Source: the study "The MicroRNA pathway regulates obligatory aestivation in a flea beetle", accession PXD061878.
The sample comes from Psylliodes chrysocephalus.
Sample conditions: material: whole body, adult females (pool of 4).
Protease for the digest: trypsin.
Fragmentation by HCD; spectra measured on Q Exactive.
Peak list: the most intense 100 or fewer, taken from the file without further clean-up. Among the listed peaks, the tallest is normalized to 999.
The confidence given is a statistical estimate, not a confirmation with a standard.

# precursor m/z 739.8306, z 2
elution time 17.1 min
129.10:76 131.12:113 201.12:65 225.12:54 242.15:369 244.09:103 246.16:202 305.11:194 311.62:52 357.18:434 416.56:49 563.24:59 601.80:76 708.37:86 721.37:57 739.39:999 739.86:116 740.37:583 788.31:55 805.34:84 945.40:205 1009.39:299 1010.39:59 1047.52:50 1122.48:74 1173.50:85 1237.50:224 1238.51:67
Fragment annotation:
225.12,b2-17
242.15,b2
244.09,int QD
246.16,y2
357.18,b3
563.24,y5
788.31,y7-17
805.34,y7
945.40,y9-64
1009.39,y9
1010.39,y9 13C
1122.48,y10
1173.50,y11-64
1237.50,y11
1238.51,y11 13C
Candidates, best first:
1. LQDIGM(+15.99)QNSDDAR (confident, 99%)
Theoretical neutral mass: 1477.6467 Da
Matched intensity: 49%
Protein match: Fructose-bisphosphate aldolase (PSYICH_LOCUS3347, A0A9P0G9X2)
Taxon: Psylliodes chrysocephalus